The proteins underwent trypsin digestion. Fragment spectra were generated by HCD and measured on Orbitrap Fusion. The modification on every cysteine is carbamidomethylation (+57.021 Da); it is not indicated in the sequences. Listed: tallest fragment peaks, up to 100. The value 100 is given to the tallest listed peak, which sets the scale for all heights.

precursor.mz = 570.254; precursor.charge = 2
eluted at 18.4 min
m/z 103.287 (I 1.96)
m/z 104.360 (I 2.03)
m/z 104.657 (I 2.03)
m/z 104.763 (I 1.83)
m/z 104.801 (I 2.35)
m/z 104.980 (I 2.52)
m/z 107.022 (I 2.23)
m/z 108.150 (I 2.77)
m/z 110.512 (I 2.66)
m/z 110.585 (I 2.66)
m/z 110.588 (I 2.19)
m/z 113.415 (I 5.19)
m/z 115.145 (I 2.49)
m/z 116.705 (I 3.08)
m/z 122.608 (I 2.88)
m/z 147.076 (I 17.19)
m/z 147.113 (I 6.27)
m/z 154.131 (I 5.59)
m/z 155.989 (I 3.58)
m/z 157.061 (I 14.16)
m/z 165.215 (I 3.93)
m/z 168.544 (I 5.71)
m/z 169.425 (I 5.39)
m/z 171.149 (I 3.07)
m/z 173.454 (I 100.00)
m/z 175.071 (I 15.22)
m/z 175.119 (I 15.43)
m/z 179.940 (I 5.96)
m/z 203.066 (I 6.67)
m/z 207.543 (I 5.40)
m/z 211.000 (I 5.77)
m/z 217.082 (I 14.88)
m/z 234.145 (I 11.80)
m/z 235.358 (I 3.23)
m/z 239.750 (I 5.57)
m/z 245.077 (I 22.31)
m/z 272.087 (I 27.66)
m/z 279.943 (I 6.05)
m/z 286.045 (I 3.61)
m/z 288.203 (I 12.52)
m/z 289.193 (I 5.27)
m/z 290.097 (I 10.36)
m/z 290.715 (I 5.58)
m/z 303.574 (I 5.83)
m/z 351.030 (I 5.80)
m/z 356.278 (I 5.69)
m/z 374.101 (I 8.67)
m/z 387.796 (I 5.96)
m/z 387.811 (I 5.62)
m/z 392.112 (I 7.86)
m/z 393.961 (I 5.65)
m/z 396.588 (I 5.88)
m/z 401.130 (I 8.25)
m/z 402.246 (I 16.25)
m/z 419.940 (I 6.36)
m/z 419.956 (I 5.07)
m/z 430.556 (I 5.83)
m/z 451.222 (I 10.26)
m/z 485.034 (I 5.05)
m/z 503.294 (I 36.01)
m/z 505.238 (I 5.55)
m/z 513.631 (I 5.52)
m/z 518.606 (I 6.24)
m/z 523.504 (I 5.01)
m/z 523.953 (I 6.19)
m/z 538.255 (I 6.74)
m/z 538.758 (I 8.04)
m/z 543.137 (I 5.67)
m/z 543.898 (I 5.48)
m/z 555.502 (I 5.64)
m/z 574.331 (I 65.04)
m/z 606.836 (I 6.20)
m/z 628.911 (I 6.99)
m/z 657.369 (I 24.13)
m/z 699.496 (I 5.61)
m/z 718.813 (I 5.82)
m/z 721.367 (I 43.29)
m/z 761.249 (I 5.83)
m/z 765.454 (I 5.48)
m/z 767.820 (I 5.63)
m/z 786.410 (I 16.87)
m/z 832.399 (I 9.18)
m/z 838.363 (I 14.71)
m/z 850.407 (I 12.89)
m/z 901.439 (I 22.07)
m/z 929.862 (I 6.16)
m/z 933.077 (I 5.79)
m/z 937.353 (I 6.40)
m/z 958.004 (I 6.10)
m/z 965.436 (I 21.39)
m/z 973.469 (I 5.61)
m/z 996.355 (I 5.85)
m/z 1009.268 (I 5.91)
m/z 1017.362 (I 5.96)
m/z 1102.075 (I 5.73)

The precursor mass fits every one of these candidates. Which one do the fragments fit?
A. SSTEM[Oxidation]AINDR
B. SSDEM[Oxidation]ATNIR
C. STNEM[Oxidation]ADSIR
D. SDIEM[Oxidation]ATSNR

B
Looking at matched b and y ions, we get 3 for A, 10 for B, 2 for C and 2 for D.

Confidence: 99%
Fragment matches: 147.076 = a2, 157.061 = b2-H2O, 175.071 = b2, 175.119 = y1, 272.087 = b3-H2O, 288.203 = y2, 290.097 = b3, 374.101 = int DEM[Oxidation]-H2O, 392.112 = int DEM[Oxidation], 401.130 = b4-H2O, 402.246 = y3, 503.294 = y4, 538.255 = precursor-CH4SO++, 538.758 = precursor-CH4SO++ M+1, 574.331 = y5, 657.369 = y6-CH4SO, 721.367 = y6, 786.410 = y7-CH4SO, 832.399 = y7-H2O, 850.407 = y7, 901.439 = y8-CH4SO, 965.436 = y8